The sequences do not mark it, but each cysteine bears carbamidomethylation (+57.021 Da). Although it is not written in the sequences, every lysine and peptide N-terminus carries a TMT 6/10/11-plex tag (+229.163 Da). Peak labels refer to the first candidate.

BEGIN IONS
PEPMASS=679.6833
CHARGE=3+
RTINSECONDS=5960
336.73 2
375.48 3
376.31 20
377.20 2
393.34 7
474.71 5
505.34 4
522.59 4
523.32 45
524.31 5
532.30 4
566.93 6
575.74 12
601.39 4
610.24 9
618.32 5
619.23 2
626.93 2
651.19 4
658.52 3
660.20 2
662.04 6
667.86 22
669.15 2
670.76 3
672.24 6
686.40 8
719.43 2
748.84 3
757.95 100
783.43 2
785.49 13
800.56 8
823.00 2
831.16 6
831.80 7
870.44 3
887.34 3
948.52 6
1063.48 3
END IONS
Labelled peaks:
* 376.31 = y1
* 377.20 = y1 13C
* 505.34 = y2-18
* 523.32 = y2
* 524.31 = y2 13C
* 532.30 = b7(2+)
* 566.93 = b8-18(2+)
* 575.74 = b8(2+)
* 610.24 = b9-18(2+)
* 626.93 = y8(2+)
* 672.24 = b4
* 686.40 = y3
* 748.84 = b11-18(2+)
* 757.95 = b11(2+)
* 783.43 = y4-17
* 785.49 = b5
* 800.56 = y4
* 870.44 = y5-17
* 948.52 = b6
* 1063.48 = b7
Best hit: EANQIYDSSNYFK (confidence 99%)
Formula: C86[13C]8H139N19[15N]2O29
Precursor mass error: +1.2 ppm
Explained intensity: 74%
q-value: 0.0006
Source protein: MFS-type transporter (PAPYR_2293, A0ABQ8UQ13)
Protein positions: 1422-1434

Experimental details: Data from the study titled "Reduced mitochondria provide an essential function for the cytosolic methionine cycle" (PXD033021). Species: Paratrimastix pyriformis. Conditions of this sample: material: cells; tmt channels: differential centrifugation subcellular fractions (LOPIT). The protein sample was treated with trypsin for digestion. Instrument used: Orbitrap Fusion. Fragmentation used: CID. Fragment masses are of low resolution, good to about 0.5 m/z.